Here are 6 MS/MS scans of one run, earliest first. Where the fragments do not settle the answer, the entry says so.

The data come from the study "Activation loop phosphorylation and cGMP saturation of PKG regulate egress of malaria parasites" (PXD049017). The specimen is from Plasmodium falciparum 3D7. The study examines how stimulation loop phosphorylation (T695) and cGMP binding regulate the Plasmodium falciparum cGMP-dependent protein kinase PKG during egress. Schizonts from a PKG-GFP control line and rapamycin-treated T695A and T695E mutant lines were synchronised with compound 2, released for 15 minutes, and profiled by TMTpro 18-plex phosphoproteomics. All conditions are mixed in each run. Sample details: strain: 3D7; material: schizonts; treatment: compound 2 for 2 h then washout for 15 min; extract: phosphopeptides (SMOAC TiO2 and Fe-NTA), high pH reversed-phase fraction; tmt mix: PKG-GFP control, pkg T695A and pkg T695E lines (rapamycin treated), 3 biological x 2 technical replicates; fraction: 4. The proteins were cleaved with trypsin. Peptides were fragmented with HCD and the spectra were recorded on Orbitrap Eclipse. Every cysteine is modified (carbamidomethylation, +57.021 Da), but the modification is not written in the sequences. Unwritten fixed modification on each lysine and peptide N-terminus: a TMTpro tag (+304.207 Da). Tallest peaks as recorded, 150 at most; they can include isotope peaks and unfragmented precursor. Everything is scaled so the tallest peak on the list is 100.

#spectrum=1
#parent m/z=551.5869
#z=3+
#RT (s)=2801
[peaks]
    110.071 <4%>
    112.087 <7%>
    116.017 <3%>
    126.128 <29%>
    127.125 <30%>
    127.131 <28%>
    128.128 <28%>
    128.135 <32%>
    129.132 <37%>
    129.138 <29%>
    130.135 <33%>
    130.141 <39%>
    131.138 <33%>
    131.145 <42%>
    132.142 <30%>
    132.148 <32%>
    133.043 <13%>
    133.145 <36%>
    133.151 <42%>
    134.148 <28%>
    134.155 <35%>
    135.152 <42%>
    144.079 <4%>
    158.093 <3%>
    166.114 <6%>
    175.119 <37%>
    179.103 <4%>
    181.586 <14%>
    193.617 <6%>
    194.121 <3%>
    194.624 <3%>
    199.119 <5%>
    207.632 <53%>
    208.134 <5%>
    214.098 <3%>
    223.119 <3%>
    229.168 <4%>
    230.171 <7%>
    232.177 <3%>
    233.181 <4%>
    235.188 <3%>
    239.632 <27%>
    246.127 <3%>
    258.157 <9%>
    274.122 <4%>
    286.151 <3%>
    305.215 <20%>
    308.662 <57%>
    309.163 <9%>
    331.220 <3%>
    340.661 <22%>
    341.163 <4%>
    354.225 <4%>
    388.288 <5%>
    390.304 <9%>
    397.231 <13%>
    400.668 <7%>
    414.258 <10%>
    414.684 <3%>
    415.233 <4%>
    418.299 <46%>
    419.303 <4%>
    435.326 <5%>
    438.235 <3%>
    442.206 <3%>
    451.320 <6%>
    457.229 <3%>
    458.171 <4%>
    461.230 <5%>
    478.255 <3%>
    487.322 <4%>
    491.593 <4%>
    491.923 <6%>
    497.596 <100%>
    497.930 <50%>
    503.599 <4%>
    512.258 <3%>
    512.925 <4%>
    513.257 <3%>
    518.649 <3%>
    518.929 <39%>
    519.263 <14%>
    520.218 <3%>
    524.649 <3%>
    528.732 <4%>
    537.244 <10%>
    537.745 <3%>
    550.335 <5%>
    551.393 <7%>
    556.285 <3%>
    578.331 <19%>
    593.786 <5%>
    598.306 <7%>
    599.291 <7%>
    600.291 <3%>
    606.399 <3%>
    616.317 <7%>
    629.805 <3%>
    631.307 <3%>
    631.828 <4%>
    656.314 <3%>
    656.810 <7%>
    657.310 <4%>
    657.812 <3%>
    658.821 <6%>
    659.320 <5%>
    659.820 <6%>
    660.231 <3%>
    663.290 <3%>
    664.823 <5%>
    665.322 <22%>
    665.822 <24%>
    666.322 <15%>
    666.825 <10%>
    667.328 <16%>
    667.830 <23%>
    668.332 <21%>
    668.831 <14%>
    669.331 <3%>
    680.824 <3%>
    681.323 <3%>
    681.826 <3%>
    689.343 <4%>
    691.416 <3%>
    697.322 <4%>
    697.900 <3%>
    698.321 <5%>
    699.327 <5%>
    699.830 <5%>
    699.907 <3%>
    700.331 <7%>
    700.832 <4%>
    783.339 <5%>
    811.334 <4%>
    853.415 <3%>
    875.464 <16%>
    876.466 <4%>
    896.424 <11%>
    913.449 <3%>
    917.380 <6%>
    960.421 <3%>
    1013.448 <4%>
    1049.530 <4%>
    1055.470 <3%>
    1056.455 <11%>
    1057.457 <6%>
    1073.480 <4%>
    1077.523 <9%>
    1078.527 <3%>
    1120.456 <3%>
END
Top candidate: LCLS(ph)DSDM(ox)RR
Assignment confidence: 0.99
Matched intensity: 60% | Measured neutral mass: 1651.739 Da | Order taken from the database: S4-D5, S6-D7
Peak identities:
- Imm-R-NH3, 112.087
- reporter ion, 126.128
- reporter ion, 127.125
- reporter ion, 127.131
- reporter ion, 128.128
- reporter ion, 128.135
- reporter ion, 129.132
- reporter ion, 129.138
- reporter ion, 130.135
- reporter ion, 130.141
- reporter ion, 131.138
- reporter ion, 131.145
- reporter ion, 132.142
- reporter ion, 132.148
- Imm-C(cam), 133.043
- reporter ion, 133.145
- reporter ion, 133.151
- reporter ion, 134.148
- reporter ion, 134.155
- reporter ion, 135.152
- y_1-NH3, 158.093
- y_2++, 166.114
- y_1, 175.119
- y_3-CH4SO++, 207.632
- y_3-CH4SO++ M+1, 208.134
- y_3++, 239.632
- whole tag, 305.215
- y_5-CH4SO++, 308.662
- y_5-CH4SO++ M+1, 309.163
- y_2, 331.220
- y_5++, 340.661
- y_5++ M+1, 341.163
- a_1, 390.304
- y_3-CH4SO, 414.258
- b_1, 418.299
- b_1 M+1, 419.303
- y_3-NH3, 461.230
- y_3, 478.255
- parent-H3PO4+++, 518.929
- parent-H3PO4+++ M+1, 519.263
- b_2, 578.331
- y_5-CH4SO, 616.317
- y_5-NH3, 663.290
- b_3, 691.416
- b_5-H3PO4, 875.464
- b_5-H3PO4 M+1, 876.466
- b_7-H3PO4, 1077.523
- b_7-H3PO4 M+1, 1078.527

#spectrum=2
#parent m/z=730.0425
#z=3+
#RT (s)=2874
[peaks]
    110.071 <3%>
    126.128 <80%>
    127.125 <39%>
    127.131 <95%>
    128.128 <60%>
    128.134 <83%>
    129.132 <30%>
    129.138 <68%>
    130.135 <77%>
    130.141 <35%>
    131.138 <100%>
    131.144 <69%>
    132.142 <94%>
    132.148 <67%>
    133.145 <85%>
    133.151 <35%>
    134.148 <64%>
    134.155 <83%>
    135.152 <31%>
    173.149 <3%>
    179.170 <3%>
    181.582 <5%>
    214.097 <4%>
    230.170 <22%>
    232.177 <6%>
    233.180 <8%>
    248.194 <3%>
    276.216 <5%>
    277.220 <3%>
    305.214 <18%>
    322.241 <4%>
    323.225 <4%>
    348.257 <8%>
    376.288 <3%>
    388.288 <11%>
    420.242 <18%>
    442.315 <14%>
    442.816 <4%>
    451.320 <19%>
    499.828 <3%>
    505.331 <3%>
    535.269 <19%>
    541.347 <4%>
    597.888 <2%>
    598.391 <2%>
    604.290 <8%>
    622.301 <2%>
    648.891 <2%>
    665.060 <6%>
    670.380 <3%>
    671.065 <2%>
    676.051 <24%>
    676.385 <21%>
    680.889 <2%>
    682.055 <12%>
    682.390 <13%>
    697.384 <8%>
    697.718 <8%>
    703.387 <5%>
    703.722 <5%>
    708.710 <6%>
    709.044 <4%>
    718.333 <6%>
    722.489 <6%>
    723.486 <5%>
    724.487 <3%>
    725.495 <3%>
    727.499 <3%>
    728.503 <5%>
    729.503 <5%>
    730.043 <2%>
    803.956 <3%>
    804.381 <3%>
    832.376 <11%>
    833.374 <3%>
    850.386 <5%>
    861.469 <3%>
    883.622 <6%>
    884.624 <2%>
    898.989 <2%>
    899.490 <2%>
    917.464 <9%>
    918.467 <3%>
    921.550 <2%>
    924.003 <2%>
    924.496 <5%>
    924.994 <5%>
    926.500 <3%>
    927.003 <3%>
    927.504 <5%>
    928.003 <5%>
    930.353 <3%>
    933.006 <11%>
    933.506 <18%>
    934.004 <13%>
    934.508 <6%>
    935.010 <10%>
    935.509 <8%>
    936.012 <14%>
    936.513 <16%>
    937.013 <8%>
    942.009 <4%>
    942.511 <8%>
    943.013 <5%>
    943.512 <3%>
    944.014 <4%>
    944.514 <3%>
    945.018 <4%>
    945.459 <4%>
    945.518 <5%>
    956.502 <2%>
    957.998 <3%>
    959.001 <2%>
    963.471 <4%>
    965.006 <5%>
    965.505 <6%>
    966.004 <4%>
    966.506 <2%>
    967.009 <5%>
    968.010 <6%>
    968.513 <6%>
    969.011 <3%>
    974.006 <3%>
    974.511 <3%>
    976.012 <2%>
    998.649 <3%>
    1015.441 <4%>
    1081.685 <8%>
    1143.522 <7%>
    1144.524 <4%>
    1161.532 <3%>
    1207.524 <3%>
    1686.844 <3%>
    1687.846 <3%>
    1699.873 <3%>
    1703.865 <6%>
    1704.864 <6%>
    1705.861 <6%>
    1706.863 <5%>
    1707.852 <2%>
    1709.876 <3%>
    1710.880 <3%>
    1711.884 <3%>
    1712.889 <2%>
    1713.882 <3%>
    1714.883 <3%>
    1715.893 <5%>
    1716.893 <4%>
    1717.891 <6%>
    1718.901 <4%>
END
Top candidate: DDS(ph)NNIM(ox)DKK
Assignment confidence: 0.99
Matched intensity: 70% | Measured neutral mass: 2187.106 Da | Order taken from the database: S3-N5, I6-M7
Peak identities:
- reporter ion, 126.128
- reporter ion, 127.125
- reporter ion, 127.131
- reporter ion, 128.128
- reporter ion, 128.134
- reporter ion, 129.132
- reporter ion, 129.138
- reporter ion, 130.135
- reporter ion, 130.141
- reporter ion, 131.138
- reporter ion, 131.144
- reporter ion, 132.142
- reporter ion, 132.148
- reporter ion, 133.145
- reporter ion, 133.151
- reporter ion, 134.148
- reporter ion, 134.155
- reporter ion, 135.152
- whole tag, 305.214
- b_1, 420.242
- y_2++, 442.315
- y_2++ M+1, 442.816
- y_1, 451.320
- y_3++, 499.828
- b_2, 535.269
- b_3-H3PO4, 604.290
- parent-H3PO4+++, 697.384
- parent-H3PO4+++ M+1, 697.718
- parent-CH4SO+++, 708.710
- parent-CH4SO+++ M+1, 709.044
- b_4-H3PO4, 718.333
- parent+++, 730.043
- b_5-H3PO4, 832.376
- b_5-H3PO4 M+1, 833.374
- y_2, 883.622
- y_2 M+1, 884.624
- b_5, 930.353
- b_6-H3PO4, 945.459
- y_3, 998.649
- y_4-CH4SO, 1081.685
- b_8-H3PO4, 1207.524

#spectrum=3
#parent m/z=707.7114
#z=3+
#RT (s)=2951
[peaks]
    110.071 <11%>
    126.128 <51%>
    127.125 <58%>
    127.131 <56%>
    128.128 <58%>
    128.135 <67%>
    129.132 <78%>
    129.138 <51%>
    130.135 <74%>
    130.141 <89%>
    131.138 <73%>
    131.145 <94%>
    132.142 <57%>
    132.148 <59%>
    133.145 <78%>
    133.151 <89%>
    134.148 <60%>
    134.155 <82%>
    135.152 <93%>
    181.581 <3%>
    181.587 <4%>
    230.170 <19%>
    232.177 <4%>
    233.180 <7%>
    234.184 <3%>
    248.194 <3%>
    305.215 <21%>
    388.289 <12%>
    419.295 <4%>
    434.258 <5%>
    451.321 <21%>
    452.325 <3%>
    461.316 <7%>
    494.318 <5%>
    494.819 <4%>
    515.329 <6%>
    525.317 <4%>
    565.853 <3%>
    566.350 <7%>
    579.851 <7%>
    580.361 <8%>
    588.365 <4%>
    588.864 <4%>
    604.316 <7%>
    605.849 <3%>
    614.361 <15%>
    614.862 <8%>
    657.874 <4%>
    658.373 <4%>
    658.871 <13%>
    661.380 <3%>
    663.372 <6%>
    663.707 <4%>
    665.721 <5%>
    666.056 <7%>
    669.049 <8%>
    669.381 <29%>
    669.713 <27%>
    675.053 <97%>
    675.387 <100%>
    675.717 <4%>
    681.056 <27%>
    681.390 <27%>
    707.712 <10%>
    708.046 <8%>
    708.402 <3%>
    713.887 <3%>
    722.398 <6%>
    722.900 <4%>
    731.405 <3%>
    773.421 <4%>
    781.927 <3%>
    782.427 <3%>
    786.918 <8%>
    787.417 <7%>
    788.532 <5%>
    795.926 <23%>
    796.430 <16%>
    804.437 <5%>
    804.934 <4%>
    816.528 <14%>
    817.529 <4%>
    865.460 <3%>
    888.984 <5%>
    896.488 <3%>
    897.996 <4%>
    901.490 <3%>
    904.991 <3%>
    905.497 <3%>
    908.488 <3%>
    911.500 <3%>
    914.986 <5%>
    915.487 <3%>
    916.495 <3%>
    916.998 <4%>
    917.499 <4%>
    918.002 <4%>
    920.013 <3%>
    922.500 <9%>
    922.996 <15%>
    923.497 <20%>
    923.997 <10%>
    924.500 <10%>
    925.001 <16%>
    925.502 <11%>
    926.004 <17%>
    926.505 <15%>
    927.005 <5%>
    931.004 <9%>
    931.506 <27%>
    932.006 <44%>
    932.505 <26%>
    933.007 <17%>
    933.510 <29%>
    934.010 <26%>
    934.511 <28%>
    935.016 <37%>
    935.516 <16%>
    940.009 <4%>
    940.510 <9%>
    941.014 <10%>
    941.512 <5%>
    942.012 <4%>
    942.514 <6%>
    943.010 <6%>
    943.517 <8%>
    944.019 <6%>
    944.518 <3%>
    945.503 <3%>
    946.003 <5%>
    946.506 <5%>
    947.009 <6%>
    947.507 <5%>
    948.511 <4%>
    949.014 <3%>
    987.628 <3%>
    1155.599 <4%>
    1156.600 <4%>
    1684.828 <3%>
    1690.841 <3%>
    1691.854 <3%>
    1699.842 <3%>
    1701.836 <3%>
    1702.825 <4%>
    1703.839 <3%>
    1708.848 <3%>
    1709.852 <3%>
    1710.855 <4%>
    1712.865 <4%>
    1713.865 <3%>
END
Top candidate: RIIEGRES(ph)SEEK
Assignment confidence: 0.95
Matched intensity: 65% | Measured neutral mass: 2120.112 Da | Order taken from the database: I2-E4, G5-R6, S8-E10
Peak identities:
- reporter ion, 126.128
- reporter ion, 127.125
- reporter ion, 127.131
- reporter ion, 128.128
- reporter ion, 128.135
- reporter ion, 129.132
- reporter ion, 129.138
- reporter ion, 130.135
- reporter ion, 130.141
- reporter ion, 131.138
- reporter ion, 131.145
- reporter ion, 132.142
- reporter ion, 132.148
- reporter ion, 133.145
- reporter ion, 133.151
- reporter ion, 134.148
- reporter ion, 134.155
- reporter ion, 135.152
- whole tag, 305.215
- y_1, 451.321
- y_1 M+1, 452.325
- b_1, 461.316
- b_6++, 515.329
- b_7++, 579.851
- y_2, 580.361
- y_8-H3PO4++, 604.316
- b_8-H3PO4++, 614.361
- b_8-H3PO4++ M+1, 614.862
- b_9-H3PO4++, 657.874
- b_9-H3PO4++ M+1, 658.373
- parent-H3PO4+++, 675.053
- parent-H3PO4+++ M+1, 675.387
- parent-H3PO4+++ M+2, 675.717
- parent+++, 707.712
- parent+++ M+1, 708.046
- b_10-H3PO4++, 722.398
- b_10-H3PO4++ M+1, 722.900
- y_11-H3PO4++, 781.927
- y_11-H3PO4++ M+1, 782.427
- b_11-H3PO4++, 786.918
- b_11-H3PO4++ M+1, 787.417
- a_4, 788.532
- b_4, 816.528
- b_4 M+1, 817.529
- y_5-H3PO4, 865.460

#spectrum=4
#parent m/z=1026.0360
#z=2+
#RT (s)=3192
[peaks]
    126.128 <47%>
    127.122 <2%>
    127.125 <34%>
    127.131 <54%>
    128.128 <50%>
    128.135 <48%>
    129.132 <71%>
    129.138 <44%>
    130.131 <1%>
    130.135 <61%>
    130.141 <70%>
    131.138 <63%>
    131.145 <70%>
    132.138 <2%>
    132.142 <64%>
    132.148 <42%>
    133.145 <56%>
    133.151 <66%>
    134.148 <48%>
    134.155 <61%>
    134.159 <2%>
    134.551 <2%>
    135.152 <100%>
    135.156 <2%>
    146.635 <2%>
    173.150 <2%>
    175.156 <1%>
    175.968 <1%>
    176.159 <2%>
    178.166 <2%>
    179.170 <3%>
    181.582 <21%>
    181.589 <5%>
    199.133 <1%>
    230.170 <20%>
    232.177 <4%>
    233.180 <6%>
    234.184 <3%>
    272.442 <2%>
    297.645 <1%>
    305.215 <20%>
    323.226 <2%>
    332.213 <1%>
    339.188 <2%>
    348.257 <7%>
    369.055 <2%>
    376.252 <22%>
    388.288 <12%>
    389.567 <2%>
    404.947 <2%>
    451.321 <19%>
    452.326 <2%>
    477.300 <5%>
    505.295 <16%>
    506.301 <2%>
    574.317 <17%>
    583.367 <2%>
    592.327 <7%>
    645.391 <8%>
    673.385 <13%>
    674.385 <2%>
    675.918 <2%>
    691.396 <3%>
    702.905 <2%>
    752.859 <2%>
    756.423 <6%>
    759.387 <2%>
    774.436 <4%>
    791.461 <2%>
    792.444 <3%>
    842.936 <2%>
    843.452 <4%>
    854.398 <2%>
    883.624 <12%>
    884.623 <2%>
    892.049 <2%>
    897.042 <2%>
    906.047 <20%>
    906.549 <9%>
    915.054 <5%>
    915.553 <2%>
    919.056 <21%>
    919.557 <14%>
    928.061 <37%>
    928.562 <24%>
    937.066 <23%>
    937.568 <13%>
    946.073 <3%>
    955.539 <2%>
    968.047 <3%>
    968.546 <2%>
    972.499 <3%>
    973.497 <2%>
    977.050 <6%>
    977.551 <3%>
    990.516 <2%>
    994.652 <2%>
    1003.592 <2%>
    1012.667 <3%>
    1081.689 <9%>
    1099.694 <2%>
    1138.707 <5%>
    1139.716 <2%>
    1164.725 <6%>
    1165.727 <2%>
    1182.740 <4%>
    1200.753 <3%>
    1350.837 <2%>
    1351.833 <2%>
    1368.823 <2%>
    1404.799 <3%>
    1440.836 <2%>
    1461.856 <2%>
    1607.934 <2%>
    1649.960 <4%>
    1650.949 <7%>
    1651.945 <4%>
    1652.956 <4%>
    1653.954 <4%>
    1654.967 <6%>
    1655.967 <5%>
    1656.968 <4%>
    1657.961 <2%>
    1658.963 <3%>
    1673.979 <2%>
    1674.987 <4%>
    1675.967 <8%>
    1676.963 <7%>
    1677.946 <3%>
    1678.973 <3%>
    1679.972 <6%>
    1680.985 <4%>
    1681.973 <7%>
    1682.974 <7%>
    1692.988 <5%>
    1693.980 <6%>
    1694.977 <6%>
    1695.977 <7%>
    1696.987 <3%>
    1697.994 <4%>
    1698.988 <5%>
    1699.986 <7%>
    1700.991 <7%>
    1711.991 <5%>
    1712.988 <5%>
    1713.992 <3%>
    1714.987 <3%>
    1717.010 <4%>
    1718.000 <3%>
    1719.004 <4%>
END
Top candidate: AESVT(ph)S(ph)EKK
Assignment confidence: 0.60
Other contenders: AES(ph)VTS(ph)EKK (0.30); AES(ph)VT(ph)SEKK (0.05)
Same sequence; the site is what is uncertain.
Measured neutral mass: 2050.057 Da
Peak identities, taking the likeliest candidate:
- reporter ion, 126.128
- reporter ion, 127.122
- reporter ion, 127.125
- reporter ion, 127.131
- reporter ion, 128.128
- reporter ion, 128.135
- reporter ion, 129.132
- reporter ion, 129.138
- reporter ion, 130.131
- reporter ion, 130.135
- reporter ion, 130.141
- reporter ion, 131.138
- reporter ion, 131.145
- reporter ion, 132.138
- reporter ion, 132.142
- reporter ion, 132.148
- reporter ion, 133.145
- reporter ion, 133.151
- reporter ion, 134.148
- reporter ion, 134.155
- reporter ion, 134.159
- reporter ion, 135.152
- reporter ion, 135.156
- whole tag, 305.215
- a_1, 348.257
- b_1, 376.252
- y_1, 451.321
- y_1 M+1, 452.326
- a_2, 477.300
- b_2, 505.295
- b_2 M+1, 506.301
- b_3-H2O, 574.317
- b_3, 592.327
- b_4-H2O, 673.385
- b_4-H2O M+1, 674.385
- b_4, 691.396
- b_5-H3PO4, 774.436
- b_5-H2O, 854.398
- y_2, 883.624
- y_2 M+1, 884.623
- parent-H3PO4++, 977.050
- parent-H3PO4++ M+1, 977.551
- y_3-H2O, 994.652
- y_3, 1012.667
- y_4-H3PO4, 1081.689

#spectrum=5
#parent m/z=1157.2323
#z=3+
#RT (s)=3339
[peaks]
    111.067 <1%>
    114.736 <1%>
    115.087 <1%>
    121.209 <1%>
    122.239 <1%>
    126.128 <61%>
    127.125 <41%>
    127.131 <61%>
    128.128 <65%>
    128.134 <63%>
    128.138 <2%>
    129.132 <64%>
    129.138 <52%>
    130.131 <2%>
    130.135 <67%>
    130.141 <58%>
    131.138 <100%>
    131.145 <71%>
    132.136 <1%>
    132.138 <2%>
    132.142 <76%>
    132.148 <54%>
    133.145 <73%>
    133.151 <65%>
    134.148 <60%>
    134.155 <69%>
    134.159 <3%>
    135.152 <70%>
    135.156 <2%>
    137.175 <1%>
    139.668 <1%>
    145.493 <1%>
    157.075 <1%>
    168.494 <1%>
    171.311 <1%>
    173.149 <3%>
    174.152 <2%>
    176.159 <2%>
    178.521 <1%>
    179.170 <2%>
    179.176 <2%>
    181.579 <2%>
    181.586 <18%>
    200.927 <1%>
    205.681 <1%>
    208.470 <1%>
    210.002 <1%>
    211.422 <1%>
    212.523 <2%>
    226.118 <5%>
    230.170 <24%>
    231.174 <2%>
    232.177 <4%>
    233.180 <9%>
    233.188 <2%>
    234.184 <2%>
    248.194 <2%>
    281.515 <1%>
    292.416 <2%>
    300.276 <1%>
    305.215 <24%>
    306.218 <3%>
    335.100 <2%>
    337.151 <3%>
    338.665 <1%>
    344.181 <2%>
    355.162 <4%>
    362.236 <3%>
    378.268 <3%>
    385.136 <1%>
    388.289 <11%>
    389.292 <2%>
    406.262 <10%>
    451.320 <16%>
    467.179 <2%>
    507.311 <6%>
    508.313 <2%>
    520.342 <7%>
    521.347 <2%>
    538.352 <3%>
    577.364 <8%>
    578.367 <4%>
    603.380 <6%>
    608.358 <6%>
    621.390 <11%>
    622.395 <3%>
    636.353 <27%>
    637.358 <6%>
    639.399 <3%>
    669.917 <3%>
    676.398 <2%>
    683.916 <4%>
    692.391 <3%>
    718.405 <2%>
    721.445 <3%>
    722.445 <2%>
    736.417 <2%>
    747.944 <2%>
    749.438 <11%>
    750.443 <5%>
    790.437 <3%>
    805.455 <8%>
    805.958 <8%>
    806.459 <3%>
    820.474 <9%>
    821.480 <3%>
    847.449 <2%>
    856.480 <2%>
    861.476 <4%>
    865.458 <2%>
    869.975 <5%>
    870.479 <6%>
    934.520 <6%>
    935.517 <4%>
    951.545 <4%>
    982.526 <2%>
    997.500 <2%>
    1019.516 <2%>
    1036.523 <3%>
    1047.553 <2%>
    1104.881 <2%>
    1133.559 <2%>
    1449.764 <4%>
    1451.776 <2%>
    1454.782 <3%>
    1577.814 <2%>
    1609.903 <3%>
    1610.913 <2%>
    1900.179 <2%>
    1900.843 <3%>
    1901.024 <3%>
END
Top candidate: TTELANKQDEPQEENGNEDTS(ph)K
Assignment confidence: 0.65
Other contenders: TTELANKQDEPQEENGNEDT(ph)SK (0.30)
Same sequence; the site is what is uncertain.
Measured neutral mass: 3468.675 Da
Peak identities, taking the likeliest candidate:
- reporter ion, 126.128
- reporter ion, 127.125
- reporter ion, 127.131
- reporter ion, 128.128
- reporter ion, 128.134
- reporter ion, 128.138
- reporter ion, 129.132
- reporter ion, 129.138
- reporter ion, 130.131
- reporter ion, 130.135
- reporter ion, 130.141
- reporter ion, 131.138
- reporter ion, 131.145
- reporter ion, 132.136
- reporter ion, 132.138
- reporter ion, 132.142
- reporter ion, 132.148
- reporter ion, 133.145
- reporter ion, 133.151
- reporter ion, 134.148
- reporter ion, 134.155
- reporter ion, 134.159
- reporter ion, 135.152
- reporter ion, 135.156
- whole tag, 305.215
- whole tag M+1, 306.218
- int(EPQ-H2O), 337.151
- int(TEL), 344.181
- int(EPQ), 355.162
- a_1, 378.268
- b_1, 406.262
- y_1, 451.320
- b_2, 507.311
- b_2 M+1, 508.313
- y_2-H3PO4, 520.342
- y_2-H3PO4 M+1, 521.347
- a_3, 608.358
- y_3-H3PO4, 621.390
- y_3-H3PO4 M+1, 622.395
- b_3, 636.353
- b_3 M+1, 637.358
- int(KQD), 676.398
- b_7++, 683.916
- a_4, 721.445
- a_4 M+1, 722.445
- y_4-H3PO4, 736.417
- b_8++, 747.944
- b_4, 749.438
- b_4 M+1, 750.443
- int(NKQD), 790.437
- b_9++, 805.455
- b_9++ M+1, 805.958
- b_9++ M+2, 806.459
- b_5, 820.474
- b_5 M+1, 821.480
- y_5-H3PO4, 865.458
- b_10++, 869.975
- b_10++ M+1, 870.479
- b_6, 934.520
- b_6 M+1, 935.517
- b_12++, 982.526
- y_7-H3PO4, 1036.523
- b_9, 1609.903
- b_9 M+1, 1610.913

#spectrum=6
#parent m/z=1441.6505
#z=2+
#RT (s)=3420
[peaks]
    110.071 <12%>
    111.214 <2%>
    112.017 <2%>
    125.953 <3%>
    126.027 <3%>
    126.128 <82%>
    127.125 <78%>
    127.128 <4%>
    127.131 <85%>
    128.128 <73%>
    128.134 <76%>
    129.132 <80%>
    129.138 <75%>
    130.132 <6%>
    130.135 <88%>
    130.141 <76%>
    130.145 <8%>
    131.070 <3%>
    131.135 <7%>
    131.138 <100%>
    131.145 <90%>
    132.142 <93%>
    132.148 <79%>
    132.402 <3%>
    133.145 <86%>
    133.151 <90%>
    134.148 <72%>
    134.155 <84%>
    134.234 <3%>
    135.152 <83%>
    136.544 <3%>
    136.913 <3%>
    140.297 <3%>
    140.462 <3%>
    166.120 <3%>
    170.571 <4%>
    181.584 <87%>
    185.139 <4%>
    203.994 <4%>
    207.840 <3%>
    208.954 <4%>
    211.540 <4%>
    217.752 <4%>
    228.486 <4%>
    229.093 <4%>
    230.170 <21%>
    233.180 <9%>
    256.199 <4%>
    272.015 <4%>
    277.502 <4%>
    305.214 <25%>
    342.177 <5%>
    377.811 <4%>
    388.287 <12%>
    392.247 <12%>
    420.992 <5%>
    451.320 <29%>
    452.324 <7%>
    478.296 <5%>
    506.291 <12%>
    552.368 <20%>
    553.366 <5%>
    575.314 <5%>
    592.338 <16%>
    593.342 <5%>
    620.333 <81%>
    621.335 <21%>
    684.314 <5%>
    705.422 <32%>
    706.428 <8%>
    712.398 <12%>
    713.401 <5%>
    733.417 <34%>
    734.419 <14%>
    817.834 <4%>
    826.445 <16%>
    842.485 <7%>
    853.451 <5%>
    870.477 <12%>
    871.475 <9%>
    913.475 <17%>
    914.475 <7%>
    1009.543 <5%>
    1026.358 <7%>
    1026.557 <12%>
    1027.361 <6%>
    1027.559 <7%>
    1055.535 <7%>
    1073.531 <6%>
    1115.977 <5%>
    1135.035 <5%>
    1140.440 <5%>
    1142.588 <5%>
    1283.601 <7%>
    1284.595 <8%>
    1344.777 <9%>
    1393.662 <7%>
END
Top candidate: SNNIHS(ph)DNDCSIDISNCTK
Assignment confidence: 0.65
Other contenders: SNNIHSDNDCS(ph)IDISNCTK (0.30)
Same sequence; the site is what is uncertain.
Measured neutral mass: 2881.286 Da
Peak identities, taking the likeliest candidate:
- Imm-H, 110.071
- reporter ion, 126.128
- reporter ion, 127.125
- reporter ion, 127.128
- reporter ion, 127.131
- reporter ion, 128.128
- reporter ion, 128.134
- reporter ion, 129.132
- reporter ion, 129.138
- reporter ion, 130.132
- reporter ion, 130.135
- reporter ion, 130.141
- reporter ion, 130.145
- reporter ion, 131.135
- reporter ion, 131.138
- reporter ion, 131.145
- reporter ion, 132.142
- reporter ion, 132.148
- reporter ion, 133.145
- reporter ion, 133.151
- reporter ion, 134.148
- reporter ion, 134.155
- reporter ion, 135.152
- int(NN), 229.093
- whole tag, 305.214
- int(NNI), 342.177
- b_1, 392.247
- y_1, 451.320
- y_1 M+1, 452.324
- a_2, 478.296
- b_2, 506.291
- y_2, 552.368
- a_3, 592.338
- a_3 M+1, 593.342
- b_3, 620.333
- b_3 M+1, 621.335
- a_4, 705.422
- a_4 M+1, 706.428
- y_3, 712.398
- y_3 M+1, 713.401
- b_4, 733.417
- b_4 M+1, 734.419
- y_4, 826.445
- a_5, 842.485
- b_5-NH3, 853.451
- b_5, 870.477
- b_5 M+1, 871.475
- y_5, 913.475
- y_5 M+1, 914.475
- y_6, 1026.557
- y_6 M+1, 1027.559
- b_9-H3PO4, 1283.601
- b_9-H3PO4 M+1, 1284.595